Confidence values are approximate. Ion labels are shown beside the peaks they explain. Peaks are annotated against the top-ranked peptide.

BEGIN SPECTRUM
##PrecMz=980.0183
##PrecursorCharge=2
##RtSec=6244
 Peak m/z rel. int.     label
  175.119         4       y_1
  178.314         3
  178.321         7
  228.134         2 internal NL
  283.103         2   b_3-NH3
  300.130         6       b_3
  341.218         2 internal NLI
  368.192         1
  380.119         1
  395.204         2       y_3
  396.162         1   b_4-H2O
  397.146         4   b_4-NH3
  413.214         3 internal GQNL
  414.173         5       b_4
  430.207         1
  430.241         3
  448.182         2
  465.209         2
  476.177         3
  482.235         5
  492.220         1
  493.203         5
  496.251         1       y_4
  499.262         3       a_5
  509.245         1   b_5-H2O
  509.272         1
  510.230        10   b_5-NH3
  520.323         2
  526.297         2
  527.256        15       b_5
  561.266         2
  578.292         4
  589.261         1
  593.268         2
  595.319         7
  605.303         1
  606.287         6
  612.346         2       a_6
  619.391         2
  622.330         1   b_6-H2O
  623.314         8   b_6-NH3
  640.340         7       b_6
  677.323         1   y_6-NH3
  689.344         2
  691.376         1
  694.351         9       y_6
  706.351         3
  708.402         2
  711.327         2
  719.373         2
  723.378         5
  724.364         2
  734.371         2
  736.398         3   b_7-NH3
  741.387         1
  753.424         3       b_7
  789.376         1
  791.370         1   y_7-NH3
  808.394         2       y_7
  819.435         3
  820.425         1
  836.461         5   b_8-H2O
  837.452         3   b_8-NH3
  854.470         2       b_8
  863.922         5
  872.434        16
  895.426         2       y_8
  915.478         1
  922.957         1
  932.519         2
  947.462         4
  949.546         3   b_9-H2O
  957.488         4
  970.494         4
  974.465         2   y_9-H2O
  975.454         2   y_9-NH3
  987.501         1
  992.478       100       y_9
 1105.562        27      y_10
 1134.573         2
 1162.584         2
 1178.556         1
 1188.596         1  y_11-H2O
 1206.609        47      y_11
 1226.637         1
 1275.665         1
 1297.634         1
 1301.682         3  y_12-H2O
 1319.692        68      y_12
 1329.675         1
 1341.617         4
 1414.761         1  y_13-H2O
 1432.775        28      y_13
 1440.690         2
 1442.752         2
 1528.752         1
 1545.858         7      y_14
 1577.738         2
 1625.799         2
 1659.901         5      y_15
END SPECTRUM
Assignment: NGQNLILTLPSNPTTGYR - highly likely, 85%; alternatively NGQNLIITLPSNPTTGYR - less likely, 10%
Chemical formula: C85H139N25O28 | Calculated mass: 1958.0221 Da | Explained intensity: 72% | Backbone bonds with an ion: 13 of 17 | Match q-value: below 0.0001 | Observed mass: 1958.022 Da | Order not shown by the fragments: N1-Q3, P13-T14, G16-Y17
Further peaks fit a co-eluting peptide: GLLVHVYTVDEPVDFEK, 2+, precursor 980.51. Ions: b_5 520.323, b_6 619.391, y_6 734.371, y_10 1178.556, b_11 1226.637, y_11 1341.617, y_12 1440.690, y_13 1577.738

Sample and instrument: Experimental condition: organism: Homo sapiens; method: Orbitrap Fusion Lumos, trypsin digest, EThcD. Proteins were proteolysed with trypsin. Fragmentation type: HCD.